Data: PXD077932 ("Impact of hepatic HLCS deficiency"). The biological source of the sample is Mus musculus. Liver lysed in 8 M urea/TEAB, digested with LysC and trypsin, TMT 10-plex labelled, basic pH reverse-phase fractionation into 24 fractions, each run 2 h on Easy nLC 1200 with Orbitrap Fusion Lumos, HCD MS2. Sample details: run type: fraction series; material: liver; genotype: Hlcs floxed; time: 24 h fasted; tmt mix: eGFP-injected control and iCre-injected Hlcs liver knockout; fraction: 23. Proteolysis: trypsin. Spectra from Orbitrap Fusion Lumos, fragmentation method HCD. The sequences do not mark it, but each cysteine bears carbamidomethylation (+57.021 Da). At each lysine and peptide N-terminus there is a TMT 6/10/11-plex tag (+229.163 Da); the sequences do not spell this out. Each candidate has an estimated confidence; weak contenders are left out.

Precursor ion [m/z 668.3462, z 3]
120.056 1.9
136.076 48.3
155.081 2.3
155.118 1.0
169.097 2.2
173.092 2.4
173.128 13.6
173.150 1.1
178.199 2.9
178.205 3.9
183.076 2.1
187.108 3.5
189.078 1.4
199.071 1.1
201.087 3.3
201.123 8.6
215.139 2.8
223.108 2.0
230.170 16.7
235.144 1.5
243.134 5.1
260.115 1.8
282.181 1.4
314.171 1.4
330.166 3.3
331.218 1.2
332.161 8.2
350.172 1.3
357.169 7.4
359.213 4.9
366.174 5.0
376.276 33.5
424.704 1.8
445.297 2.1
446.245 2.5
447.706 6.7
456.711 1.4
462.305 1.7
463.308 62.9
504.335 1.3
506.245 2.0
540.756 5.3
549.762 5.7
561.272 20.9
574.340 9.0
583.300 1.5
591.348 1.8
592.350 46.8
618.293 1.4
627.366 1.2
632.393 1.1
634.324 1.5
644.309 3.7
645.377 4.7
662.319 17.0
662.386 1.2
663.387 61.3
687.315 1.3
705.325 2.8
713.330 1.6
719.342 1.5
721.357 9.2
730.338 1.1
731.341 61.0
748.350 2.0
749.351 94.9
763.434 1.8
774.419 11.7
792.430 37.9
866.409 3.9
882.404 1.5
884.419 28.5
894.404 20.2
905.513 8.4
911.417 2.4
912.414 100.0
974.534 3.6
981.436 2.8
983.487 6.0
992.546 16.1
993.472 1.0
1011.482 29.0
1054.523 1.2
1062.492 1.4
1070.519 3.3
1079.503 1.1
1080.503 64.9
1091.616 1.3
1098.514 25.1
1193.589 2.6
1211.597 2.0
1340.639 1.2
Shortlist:
#1 ESDTSYVSLEAESK 99%
PTMs: only the fixed ones
Elemental formula: C80[13C]8H141N17[15N]2O33
Precursor error: +1.0 ppm
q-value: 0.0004
Species: Mus musculus
Precursor neutral mass: 2002.017 Da
Ions assigned: 376.276 (y1); 463.308 (y2); 592.350 (y3); 663.387 (y4); 792.430 (y5); 905.513 (y6); 992.546 (y7); 1091.616 (y8); 359.213 (b1); 446.245 (b2); 561.272 (b3); 662.319 (b4); 749.351 (b5); 912.414 (b6); 1011.482 (b7); 1098.514 (b8); 1211.597 (b9); 1340.639 (b10); 445.297 (y2-H2O); 574.340 (y3-H2O); 645.377 (y4-H2O); 774.419 (y5-H2O); 974.534 (y7-H2O); 644.309 (b4-H2O); 731.341 (b5-H2O); 894.404 (b6-H2O); 993.472 (b7-H2O); 1080.503 (b8-H2O); 1193.589 (b9-H2O); 331.218 (a1); 634.324 (a4); 721.357 (a5); 884.419 (a6); 983.487 (a7); 1070.519 (a8); 169.097 (int(VS-H2O)); 173.092 (int(EA-CO)); 173.128 (int(SL-CO)); 183.076 (int(EA-H2O)); 187.108 (int(VS)); 201.087 (int(EA)); 201.123 (int(SL)); 215.139 (int(LE-CO)); 243.134 (int(LE)); 314.171 (int(LEA)); 330.166 (int(SLE)); 332.161 (int(SYV-H2O)); 350.172 (int(SYV)); 136.076 (imm Y); 230.170 (whole tag)